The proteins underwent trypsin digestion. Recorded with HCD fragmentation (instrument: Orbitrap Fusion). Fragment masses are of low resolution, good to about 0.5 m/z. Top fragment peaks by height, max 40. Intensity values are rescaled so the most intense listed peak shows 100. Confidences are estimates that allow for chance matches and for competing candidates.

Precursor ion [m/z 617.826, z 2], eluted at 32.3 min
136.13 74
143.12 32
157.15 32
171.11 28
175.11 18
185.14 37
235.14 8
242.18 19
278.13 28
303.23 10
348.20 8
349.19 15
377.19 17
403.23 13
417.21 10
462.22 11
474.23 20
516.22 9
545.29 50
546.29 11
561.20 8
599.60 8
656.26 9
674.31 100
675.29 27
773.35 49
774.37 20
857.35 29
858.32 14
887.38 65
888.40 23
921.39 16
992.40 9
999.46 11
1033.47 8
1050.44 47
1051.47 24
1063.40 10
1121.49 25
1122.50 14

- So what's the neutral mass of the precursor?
  Multiplying (m/z − 1.00728) by 2 gives a neutral mass of 1233.637 Da.

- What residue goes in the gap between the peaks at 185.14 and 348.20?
  The gap is 163.06, which matches tyrosine (Y), residue mass 163.06.

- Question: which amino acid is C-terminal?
  E = glutamate.

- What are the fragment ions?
  403.23 is y3; 474.23 is y4; 545.29 is y5; 674.31 is y6; 773.35 is y7; 887.38 is y8; 1050.44 is y9; 1121.49 is y10; 185.14 is b2; 348.20 is b3; 462.22 is b4; 656.26 is y6-H2O; 1033.47 is y9-NH3; 157.15 is a2; 561.20 is b5 or y10++; 136.13 is immonium Y; 546.29 is y5 iso1; 675.29 is y6 iso1; 774.37 is y7 iso1; 888.40 is y8 iso1; 1051.47 is y9 iso1; 1122.50 is y10 iso1

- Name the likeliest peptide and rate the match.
  IAYNVEAARVE [99%]

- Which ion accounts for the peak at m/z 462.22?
  m/z 462.22 is identified as b4, representing the first 4 residues (IAYN), charge 1+.

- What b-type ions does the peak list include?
  b2, b3 and b4.

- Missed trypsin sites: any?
  The peptide has 1, after R9.

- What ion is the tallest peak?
  m/z 674.31, ion y6, the last 6 residues (EAARVE), charge 1+.